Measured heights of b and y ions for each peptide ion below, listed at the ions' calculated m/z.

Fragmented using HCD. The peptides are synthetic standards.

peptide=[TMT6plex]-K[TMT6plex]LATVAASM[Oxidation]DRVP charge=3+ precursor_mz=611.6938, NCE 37
116.071 Th / 24 "y1"; 215.139 Th / 6 "y2"; 294.218 Th / 39 "b1^2+"; 350.760 Th / 42 "b2^2+"; 371.240 Th / 54 "y3"
386.278 Th / 89 "b3^2+"; 436.802 Th / 100 "b4^2+"; 486.267 Th / 7 "y4"; 486.336 Th / 83 "b5^2+"; 521.855 Th / 95 "b6^2+"
557.373 Th / 57 "b7^2+"; 600.889 Th / 31 "b8^2+"; 674.407 Th / 3 "b9^2+"; 720.334 Th / 5 "y6"; 731.921 Th / 7 "b10^2+"
771.549 Th / 4 "b3"; 791.372 Th / 7 "y7"; 862.409 Th / 7 "y8"; 872.597 Th / 8 "b4"; 961.477 Th / 4 "y9"
971.665 Th / 5 "b5"; 1042.703 Th / 4 "b6"; 1113.740 Th / 4 "b7"; 1133.562 Th / 3 "y11"

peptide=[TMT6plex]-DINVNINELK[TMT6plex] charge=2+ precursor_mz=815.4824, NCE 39
345.197 Th / 100 "b1"; 376.276 Th / 59 "y1"; 458.281 Th / 31 "b2"; 489.360 Th / 36 "y2"; 572.324 Th / 70 "b3"
618.402 Th / 14 "y3"; 643.388 Th / 20 "y9^2+"; 671.393 Th / 31 "b4"; 732.445 Th / 29 "y4"; 785.435 Th / 43 "b5"
845.529 Th / 11 "y5"; 898.520 Th / 13 "b6"; 959.572 Th / 17 "y6"; 1012.562 Th / 7 "b7"; 1058.641 Th / 5 "y7"
1141.605 Th / 8 "b8"; 1172.684 Th / 6 "y8"; 1254.689 Th / 3 "b9"; 1285.768 Th / 3 "y9"

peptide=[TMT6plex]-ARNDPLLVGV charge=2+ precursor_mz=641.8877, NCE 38
118.086 Th / 4 "y1"; 175.108 Th / 16 "y2"; 274.176 Th / 6 "y3"; 392.219 Th / 12 "b5^2+"; 448.761 Th / 65 "b6^2+"
505.303 Th / 100 "b7^2+"; 554.837 Th / 27 "b8^2+"; 583.348 Th / 12 "b9^2+"; 597.397 Th / 4 "y6"; 686.378 Th / 33 "b4"
896.515 Th / 10 "b6"; 1009.599 Th / 12 "b7"

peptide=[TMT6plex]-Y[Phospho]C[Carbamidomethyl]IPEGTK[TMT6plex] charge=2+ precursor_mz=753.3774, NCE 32
376.276 Th / 16 "y1"; 473.200 Th / 15 "b1"; 477.323 Th / 6 "y2"; 534.345 Th / 30 "y3"; 633.231 Th / 28 "b2"
663.387 Th / 4 "y4"; 746.315 Th / 59 "b3"; 760.440 Th / 100 "y5"; 843.367 Th / 1 "b4"; 873.524 Th / 9 "y6"
972.410 Th / 17 "b5"; 1029.431 Th / 3 "b6"; 1033.555 Th / 8 "y7"; 1130.479 Th / 2 "b7"

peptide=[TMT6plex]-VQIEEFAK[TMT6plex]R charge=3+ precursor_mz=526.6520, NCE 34
175.119 Th / 37 "y1"; 302.211 Th / 3 "y3^2+"; 329.239 Th / 19 "b1"; 375.745 Th / 100 "y4^2+"; 440.266 Th / 71 "y5^2+"
457.297 Th / 36 "b2"; 504.787 Th / 5 "y6^2+"; 532.377 Th / 1 "y2"; 561.329 Th / 9 "y7^2+"; 570.381 Th / 24 "b3"
603.414 Th / 2 "y3"; 625.359 Th / 29 "y8^2+"; 699.424 Th / 35 "b4"; 702.419 Th / 35 "b8^2+"; 750.482 Th / 2 "y4"
828.466 Th / 34 "b5"; 975.535 Th / 3 "b6"; 1008.568 Th / 2 "y6"; 1249.710 Th / 2 "y8"

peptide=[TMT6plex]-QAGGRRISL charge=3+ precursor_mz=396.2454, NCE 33
132.102 Th / 25 "y1"; 219.134 Th / 23 "y2"; 350.209 Th / 11 "b5^2+"; 358.229 Th / 100 "b1"; 379.735 Th / 3 "y7^2+"
415.254 Th / 12 "y8^2+"; 428.259 Th / 11 "b6^2+"; 429.266 Th / 25 "b2"; 484.801 Th / 2 "b7^2+"; 486.287 Th / 7 "b3"
488.319 Th / 6 "y4"; 528.317 Th / 2 "b8^2+"; 543.309 Th / 4 "b4"; 699.410 Th / 5 "b5"; 829.500 Th / 1 "y8"